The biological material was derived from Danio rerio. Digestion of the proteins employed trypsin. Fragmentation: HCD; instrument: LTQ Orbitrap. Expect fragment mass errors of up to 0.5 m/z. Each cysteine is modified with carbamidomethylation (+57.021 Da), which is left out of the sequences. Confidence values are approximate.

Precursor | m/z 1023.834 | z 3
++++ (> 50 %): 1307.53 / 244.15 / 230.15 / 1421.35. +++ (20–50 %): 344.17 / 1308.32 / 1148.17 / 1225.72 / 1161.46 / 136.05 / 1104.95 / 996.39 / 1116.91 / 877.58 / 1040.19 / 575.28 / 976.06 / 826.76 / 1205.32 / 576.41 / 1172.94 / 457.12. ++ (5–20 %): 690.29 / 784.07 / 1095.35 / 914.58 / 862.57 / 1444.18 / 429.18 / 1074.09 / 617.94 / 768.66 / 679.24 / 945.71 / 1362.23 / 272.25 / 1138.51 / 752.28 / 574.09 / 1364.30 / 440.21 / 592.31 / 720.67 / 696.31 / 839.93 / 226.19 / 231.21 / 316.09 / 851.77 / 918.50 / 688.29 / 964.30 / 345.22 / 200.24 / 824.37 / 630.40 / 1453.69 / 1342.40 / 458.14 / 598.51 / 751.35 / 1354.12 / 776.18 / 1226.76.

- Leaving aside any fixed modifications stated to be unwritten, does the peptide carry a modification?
  Nope.

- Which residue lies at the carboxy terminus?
  K, lysine.

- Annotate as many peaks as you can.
  136.05 (Imm-Y), 226.19 (y2-H2O), 230.15 (b2), 244.15 (y2), 316.09 (a3), 344.17 (b3), 440.21 (b4-NH3), 457.12 (b4), 575.28 (y5), 592.31 (a5), 688.29 (y6), 752.28 (b14++), 784.07 (y13++), 862.57 (b7), 976.06 (y18++), 996.39 (b18++), 1104.95 (y20++), 1225.72 (y22++), 1307.53 (y23++ or y11)

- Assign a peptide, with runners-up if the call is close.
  {"TQNIYELQEAGAQGVCKTQYVISEDPK": "99%"}

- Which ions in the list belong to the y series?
  y2, y5, y6, y13, y18, y20 and y22.

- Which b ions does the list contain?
  b2, b3, b4, b7, b14 and b18.

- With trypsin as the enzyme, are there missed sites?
  The count is 1, after K17.

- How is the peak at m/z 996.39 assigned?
  m/z 996.39 represents b18++, namely the first 18 residues (TQNIYELQEAGAQGVCKT), charge 2+.